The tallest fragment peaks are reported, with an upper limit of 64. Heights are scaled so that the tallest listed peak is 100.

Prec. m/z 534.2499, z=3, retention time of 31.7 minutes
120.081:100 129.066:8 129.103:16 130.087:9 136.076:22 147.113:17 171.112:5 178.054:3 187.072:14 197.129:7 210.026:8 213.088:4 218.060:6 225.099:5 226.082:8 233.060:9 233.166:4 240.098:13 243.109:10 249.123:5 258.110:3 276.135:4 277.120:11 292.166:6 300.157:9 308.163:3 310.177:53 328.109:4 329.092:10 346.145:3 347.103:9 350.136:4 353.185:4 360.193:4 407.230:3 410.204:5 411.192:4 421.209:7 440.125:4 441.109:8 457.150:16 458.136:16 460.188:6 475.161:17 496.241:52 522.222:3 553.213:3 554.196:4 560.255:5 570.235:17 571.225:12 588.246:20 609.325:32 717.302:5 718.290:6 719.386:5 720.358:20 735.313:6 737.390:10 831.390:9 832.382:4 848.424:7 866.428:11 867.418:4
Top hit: QNCELFEQLGEYK (prob. 0.99)
Mods: none; Formula: C70H105N17O24S; Monoisotopic mass: 1599.7239 Da; Organism: Homo sapiens; Residues whose order the peaks leave open: Q1-N2, C3-E4, G10-E11
Fragment matches: {"120.081": "immonium F", "310.177": "y2", "496.241": "y4", "609.325": "y5", "136.076": "immonium Y", "720.358": "y6-17", "588.246": "b5", "475.161": "b4", "147.113": "y1", "570.235": "b5-18", "457.150": "b4-18", "129.103": "y1-18", "458.136": "b4-17", "187.072": "int(GE)", "240.098": "int(EQ-18)", "571.225": "b5-17", "277.120": "int(FE)", "866.428": "y7", "329.092": "b3-17", "737.390": "y6", "243.109": "b2", "300.157": "int(LGE)", "233.060": "int(CE)", "347.103": "int(NCE)", "130.087": "y1-17", "226.082": "b2-17", "421.209": "y3-18", "848.424": "y7-18", "292.166": "y2-18", "218.060": "int(NC)", "735.313": "b6", "460.188": "int(NCEL)", "718.290": "b6-17", "171.112": "int(LG)", "225.099": "b2-18", "717.302": "b6-18", "249.123": "int(FE-28)", "360.193": "y6-18^2", "350.136": "int(GEY)", "328.109": "b3-18", "258.110": "int(EQ)", "346.145": "int(CEL)"}

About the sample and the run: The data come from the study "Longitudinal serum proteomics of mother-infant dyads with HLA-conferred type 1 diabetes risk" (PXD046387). The origin of the sample is Homo sapiens. Serum proteomes were profiled longitudinally in mother-infant dyads with HLA-conferred type 1 diabetes susceptibility, where infants were weaned to extensively hydrolyzed or regular infant formula. Maternal samples were taken in pregnancy, at delivery and postpartum, and infant samples from cord blood onward, to study feeding effects, dyad correlations and perinatal and age-related changes. Sample conditions: material: cord blood serum; clinical group: HLA-conferred type 1 diabetes risk; time: birth. Digestion enzyme: trypsin. Setup: Q Exactive HF, HCD.